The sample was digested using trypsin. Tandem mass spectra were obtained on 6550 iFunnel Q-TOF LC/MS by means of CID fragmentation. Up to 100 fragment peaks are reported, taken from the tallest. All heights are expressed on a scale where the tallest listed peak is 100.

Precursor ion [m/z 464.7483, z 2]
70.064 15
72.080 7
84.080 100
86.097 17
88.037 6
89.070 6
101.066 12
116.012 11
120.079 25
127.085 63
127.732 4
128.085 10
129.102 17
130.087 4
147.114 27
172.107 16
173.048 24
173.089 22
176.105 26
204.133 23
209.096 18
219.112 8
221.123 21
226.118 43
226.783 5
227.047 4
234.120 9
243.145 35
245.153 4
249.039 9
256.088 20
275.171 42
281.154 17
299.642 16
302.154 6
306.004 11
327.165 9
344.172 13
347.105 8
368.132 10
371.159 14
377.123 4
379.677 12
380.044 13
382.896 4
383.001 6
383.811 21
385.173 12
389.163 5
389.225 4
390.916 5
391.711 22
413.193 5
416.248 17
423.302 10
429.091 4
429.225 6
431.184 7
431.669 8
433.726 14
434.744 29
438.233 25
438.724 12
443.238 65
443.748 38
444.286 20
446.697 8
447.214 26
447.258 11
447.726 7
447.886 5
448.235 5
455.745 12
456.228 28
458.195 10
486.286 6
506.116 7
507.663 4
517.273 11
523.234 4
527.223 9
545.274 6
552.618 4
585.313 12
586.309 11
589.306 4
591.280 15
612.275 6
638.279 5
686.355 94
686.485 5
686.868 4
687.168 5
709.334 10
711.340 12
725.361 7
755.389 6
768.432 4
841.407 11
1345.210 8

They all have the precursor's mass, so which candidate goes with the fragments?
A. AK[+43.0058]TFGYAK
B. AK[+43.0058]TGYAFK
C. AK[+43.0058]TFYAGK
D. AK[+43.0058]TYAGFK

Select C (AK[+43.0058]TFYAGK). How many b and y ions match? 7 for A, 5 for B, 9 for C and 5 for D.

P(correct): 90%
Fragment matches: 84.08 K-NH3 immonium, 120.08 F immonium, 129.10 y1-H2O, 130.09 y1-NH3, 147.11 y1, 204.13 y2, 226.12 b2-NH3, 243.15 b2, 275.17 y3, 327.17 b3-NH3, 429.23 y7^2+, 438.23 y4, 455.75 prec-H2O^2+, 456.23 prec-NH3^2+, 585.31 y5, 686.36 y6, 725.36 b6